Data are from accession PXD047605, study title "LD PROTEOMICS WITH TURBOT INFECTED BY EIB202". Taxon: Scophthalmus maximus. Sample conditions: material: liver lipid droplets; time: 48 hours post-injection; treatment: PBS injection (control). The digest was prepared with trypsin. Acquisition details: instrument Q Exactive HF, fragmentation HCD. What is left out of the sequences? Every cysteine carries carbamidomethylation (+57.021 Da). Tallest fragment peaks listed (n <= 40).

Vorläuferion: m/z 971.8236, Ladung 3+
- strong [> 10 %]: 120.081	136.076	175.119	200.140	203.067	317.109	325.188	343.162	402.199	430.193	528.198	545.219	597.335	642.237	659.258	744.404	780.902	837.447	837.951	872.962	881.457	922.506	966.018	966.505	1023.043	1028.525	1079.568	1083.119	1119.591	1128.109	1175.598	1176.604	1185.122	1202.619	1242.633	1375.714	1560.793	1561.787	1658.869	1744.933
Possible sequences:
  SDNLDNPINSVALGQSLFFHFPPLDR | high
Modified residues: none; Elemental formula: C132H197N35O40; Calculated monoisotopic mass: 2912.4457 Da; Observed mass: 2912.449 Da; Order not shown by the fragments: S1-D2, G14-Q15, S16-L17, P22-D25
Peaks accounted for: y20 2+ = 1128.11, y5 = 597.34, b3 = 317.11, y18 2+ = 1023.04, y22 2+ = 1242.63, y6 = 744.40, y15 2+ = 872.96, y1 = 175.12, y13 2+ = 780.90, b6-NH3 = 642.24, Imm-F = 120.08, y21 2+ = 1185.12, b5 = 545.22, y13 iso1 = 1561.79, y13 = 1560.79, y7 = 881.46, y16 2+ = 922.51, b4 = 430.19, a4 = 402.20, y21-NH3 2+ = 1176.60, b6 = 659.26, y14 2+ iso1 = 837.95, y8 = 1028.53, y19 2+ = 1079.57, internal-NPI = 325.19, y17 2+ = 966.02, y20-NH3 2+ = 1119.59, y9 = 1175.60, y14 2+ = 837.45, b2 = 203.07, internal-DNL = 343.16, y15 = 1744.93, b5-NH3 = 528.20, y11 = 1375.71